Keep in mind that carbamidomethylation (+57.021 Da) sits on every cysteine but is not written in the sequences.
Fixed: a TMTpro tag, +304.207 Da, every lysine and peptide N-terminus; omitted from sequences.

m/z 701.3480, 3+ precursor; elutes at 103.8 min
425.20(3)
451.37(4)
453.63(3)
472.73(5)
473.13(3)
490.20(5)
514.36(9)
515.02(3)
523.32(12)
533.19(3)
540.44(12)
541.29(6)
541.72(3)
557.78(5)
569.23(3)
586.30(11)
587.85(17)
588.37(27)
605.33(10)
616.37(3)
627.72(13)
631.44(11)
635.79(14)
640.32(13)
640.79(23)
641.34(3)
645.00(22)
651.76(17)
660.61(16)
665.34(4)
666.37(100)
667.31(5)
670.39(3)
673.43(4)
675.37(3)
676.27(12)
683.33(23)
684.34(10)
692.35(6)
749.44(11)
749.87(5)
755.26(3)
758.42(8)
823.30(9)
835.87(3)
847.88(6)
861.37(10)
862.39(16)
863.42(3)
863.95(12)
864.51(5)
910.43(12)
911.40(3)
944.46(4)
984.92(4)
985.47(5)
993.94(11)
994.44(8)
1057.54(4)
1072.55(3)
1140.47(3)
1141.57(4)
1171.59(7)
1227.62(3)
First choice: DLPQWTFSFADGGPYP
Est. probability: 90%
Precursor error: +5.0 ppm; Explained intensity: 22%; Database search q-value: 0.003; Protein's organism: Streptomyces formicae; Measured neutral mass: 2101.022 Da
Peak assignments: 640.79 -> b8^2 | 863.95 -> b13^2 | 676.27 -> y7 | 910.43 -> y9 | 993.94 -> b15^2 | 749.44 -> b10^2 | 631.44 -> b8-H2O^2 | 605.33 -> y6 | 823.30 -> y8 | 758.42 -> b4 | 490.20 -> y5 | 944.46 -> b5 | 1057.54 -> y10 | 911.40 -> y9 iso1

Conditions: Organism(s): Streptomyces formicae. Recorded for this sample: material: whole-cell biomass; medium: SFM agar; time: 5 days growth. Digestion was done with trypsin. Tandem mass spectra were obtained on Orbitrap Eclipse by means of CID fragmentation. Fragment m/z values are accurate only to about 0.5.